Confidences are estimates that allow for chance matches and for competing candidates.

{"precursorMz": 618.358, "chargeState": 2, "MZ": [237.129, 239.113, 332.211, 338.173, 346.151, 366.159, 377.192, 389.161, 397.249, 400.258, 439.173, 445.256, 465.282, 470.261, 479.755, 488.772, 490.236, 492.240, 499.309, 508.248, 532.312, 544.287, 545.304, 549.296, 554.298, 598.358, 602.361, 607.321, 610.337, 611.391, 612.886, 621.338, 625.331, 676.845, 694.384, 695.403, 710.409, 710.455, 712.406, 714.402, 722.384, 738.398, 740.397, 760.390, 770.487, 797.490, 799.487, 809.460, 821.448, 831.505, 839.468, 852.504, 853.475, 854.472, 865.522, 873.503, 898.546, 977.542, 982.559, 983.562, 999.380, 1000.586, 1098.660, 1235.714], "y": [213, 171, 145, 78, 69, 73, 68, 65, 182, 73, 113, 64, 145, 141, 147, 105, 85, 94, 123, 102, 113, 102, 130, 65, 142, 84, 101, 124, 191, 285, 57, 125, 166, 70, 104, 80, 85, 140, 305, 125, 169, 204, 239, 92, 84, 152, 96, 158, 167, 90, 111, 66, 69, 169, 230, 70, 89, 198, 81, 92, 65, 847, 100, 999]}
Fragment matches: y3+ at 397.249, internal ITHL at 465.282, b9-H2O++ at 479.755, b9++ at 488.772, b5-H2O+ at 508.248, b10++ at 545.304, b6-H2O+ at 607.321, y5+ at 611.391, b6+ at 625.331, y6+ at 710.455, y7+ at 797.490, b8-H2O+ at 821.448, b8+ at 839.468, y8+ at 898.546, y9-NH3+ at 982.559, y9-NH3+ isotope at 983.562, y10+ at 1098.660, precursor+ at 1235.714
Leading candidate: HVTTSVITHLK
Match probability: 0.98
PTMs: none | Chemical formula: C55H94N16O16 | Calculated mass: 1234.7034 Da | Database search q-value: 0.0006 | Taxon: Mus musculus | Precursor neutral mass: 1234.701 Da

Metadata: Sampled organism(s): Mus musculus. Protein cleavage by trypsin. For these measurements the instrument was timsTOF Pro. Fragments with a clear isotope pattern were recalculated as singly charged ions.